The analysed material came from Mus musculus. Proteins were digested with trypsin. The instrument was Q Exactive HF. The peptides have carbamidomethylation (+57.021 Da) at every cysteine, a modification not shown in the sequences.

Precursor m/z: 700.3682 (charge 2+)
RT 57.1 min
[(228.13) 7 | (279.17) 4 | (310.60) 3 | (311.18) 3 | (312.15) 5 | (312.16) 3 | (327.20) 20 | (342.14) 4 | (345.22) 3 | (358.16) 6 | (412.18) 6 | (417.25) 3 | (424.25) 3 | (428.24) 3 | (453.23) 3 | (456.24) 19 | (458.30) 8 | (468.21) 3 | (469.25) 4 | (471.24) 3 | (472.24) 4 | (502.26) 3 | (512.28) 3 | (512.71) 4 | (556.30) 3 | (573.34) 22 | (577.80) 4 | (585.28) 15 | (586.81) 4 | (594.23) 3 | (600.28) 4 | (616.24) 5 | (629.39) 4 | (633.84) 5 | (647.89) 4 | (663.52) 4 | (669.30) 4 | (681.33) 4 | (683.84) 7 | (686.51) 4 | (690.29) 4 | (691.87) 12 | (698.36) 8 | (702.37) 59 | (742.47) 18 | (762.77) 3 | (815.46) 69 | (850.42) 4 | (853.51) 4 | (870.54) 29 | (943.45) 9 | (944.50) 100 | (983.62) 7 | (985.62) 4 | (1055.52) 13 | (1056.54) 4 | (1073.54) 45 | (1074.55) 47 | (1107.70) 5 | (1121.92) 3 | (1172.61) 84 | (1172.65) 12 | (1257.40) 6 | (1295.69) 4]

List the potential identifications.
* NIVEEIEDLVAR [secure]

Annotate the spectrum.
ion	m/z
y3	345.22
y4	458.30
y5	573.34
y6	702.37
y7	815.46
y8	944.50
y9	1073.54
y10	1172.61
y10++	586.81
b2	228.13
b3	327.20
b4	456.24
b5	585.28
b6	698.36
b9	1055.52
y5-NH3	556.30
y9-NH3	1056.54
y10-H2O++	577.80
b6-NH3	681.33
a4	428.24
parent-NH3++	691.87
internal VEE	358.16
y9 iso1	1074.55

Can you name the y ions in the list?
y3, y4, y5, y6, y7, y8, y9 and y10.